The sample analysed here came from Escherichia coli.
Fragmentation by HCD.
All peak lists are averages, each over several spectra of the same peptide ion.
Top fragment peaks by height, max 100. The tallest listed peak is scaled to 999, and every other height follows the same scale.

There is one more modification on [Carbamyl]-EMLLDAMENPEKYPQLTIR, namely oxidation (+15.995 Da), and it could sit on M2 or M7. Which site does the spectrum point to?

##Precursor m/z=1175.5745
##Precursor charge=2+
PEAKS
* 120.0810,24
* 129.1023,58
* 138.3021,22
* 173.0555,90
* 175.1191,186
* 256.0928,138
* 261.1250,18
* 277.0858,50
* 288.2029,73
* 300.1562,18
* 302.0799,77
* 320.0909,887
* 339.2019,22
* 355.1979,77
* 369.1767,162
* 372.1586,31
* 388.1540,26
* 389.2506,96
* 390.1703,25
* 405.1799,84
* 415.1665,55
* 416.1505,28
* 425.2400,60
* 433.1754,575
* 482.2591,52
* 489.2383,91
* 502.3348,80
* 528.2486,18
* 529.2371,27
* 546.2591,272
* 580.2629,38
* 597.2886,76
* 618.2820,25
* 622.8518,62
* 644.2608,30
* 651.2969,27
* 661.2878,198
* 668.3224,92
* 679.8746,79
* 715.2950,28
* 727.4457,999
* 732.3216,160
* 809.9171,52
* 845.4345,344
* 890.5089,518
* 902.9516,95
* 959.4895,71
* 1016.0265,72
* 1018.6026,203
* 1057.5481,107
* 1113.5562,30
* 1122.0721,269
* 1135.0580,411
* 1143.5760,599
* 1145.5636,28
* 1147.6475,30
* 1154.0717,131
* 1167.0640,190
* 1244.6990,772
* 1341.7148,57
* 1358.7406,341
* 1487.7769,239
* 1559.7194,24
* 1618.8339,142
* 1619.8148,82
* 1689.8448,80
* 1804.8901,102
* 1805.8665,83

It is M2, and not M7, that fits b2 at 320.0909, b3 at 433.1754 and y14^2+ at 845.4345. The modification is assigned to M2: [Carbamyl]-EM[Oxidation]LLDAMENPEKYPQLTIR.

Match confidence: secure, 99%
Peak annotations: b1 at 173.0555 | y1 at 175.1191 | b2-64 at 256.0928 | internal M[Oxidation]L at 261.1250 | y2 at 288.2029 | internal LDA at 300.1562 | b2-18 at 302.0799 | b2 at 320.0909 | internal PQL at 339.2019 | internal PEK at 355.1979 | b3-64 at 369.1767 | y3 at 389.2506 | a3 at 405.1799 | b3-18 at 415.1665 | b3 at 433.1754 | b4-64 at 482.2591 | internal M[Oxidation]LLD at 489.2383 | y4 at 502.3348 | b4-18 at 528.2486 | b4 at 546.2591 | b5-64 at 597.2886 | y10^2+ at 622.8518 | b5 at 661.2878 | b6-64 at 668.3224 | y11^2+ at 679.8746 | y6 at 727.4457 | b6 at 732.3216 | y13^2+ at 809.9171 | y14^2+ at 845.4345 | y7 at 890.5089 | y15^2+ at 902.9516 | y16^2+ at 959.4895 | y17^2+ at 1016.0265 | y8 at 1018.6026 | parent-64^2+ at 1143.5760 | y9 at 1147.6475 | parent-17^2+ at 1167.0640 | y10 at 1244.6990 | y11-17 at 1341.7148 | y11 at 1358.7406 | y12 at 1487.7769 | b13-64 at 1559.7194 | y13 at 1618.8339 | y13 isotope at 1619.8148 | y15 at 1804.8901 | y15 isotope at 1805.8665